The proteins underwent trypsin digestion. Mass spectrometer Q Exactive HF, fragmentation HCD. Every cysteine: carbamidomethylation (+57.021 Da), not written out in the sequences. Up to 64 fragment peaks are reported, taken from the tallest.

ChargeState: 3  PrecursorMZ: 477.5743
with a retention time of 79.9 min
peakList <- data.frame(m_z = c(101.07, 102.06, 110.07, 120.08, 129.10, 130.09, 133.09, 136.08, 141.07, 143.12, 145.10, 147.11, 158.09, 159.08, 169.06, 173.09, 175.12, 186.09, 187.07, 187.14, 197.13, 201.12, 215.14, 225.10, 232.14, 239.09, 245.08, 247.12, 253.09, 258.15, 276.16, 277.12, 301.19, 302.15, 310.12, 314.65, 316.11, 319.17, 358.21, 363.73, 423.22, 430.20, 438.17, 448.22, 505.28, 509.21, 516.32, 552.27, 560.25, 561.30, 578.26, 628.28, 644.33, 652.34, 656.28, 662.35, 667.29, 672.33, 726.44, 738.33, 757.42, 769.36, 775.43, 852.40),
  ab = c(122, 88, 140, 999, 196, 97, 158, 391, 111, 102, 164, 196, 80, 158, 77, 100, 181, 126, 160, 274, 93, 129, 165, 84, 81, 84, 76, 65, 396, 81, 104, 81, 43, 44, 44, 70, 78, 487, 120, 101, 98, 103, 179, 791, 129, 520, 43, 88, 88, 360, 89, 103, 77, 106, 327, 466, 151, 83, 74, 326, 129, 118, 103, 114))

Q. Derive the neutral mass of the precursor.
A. 1429.701 Da, where the mass equals 3 times (m/z − 1.00728).

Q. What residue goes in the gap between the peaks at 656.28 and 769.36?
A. The distance between the peaks is 113.08, which fits the residue mass of leucine or isoleucine (L/I), 113.08.

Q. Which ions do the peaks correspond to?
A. 175.12 = y1 | 232.14 = y2 | 319.17 = y3 | 448.22 = y4 | 561.30 = y5 | 662.35 = y6 | 775.43 = y7 | 253.09 = b2 | 310.12 = b3 | 438.17 = b4 | 509.21 = b5 | 656.28 = b6 | 769.36 = b7 | 158.09 = y1-NH3 | 302.15 = y3-NH3 | 430.20 = y4-H2O | 757.42 = y7-H2O | 852.40 = b8-H2O | 225.10 = a2 | 628.28 = a6 | 186.09 = internal GQ | 187.14 = internal LT-CO | 197.13 = internal LT-H2O | 215.14 = internal LT | 101.07 = imm. Q | 102.06 = imm. E | 110.07 = imm. H | 120.08 = imm. F

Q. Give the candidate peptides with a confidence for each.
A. DHGQAFLTLESGR (firm)

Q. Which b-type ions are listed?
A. b2, b3, b4, b5, b6 and b7.

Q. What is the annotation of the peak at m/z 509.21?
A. m/z 509.21 is identified as b5, representing the first 5 residues (DHGQA), charge 1+.

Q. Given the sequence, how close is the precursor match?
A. theoretical_mz=477.5723; error=+4.2 ppm.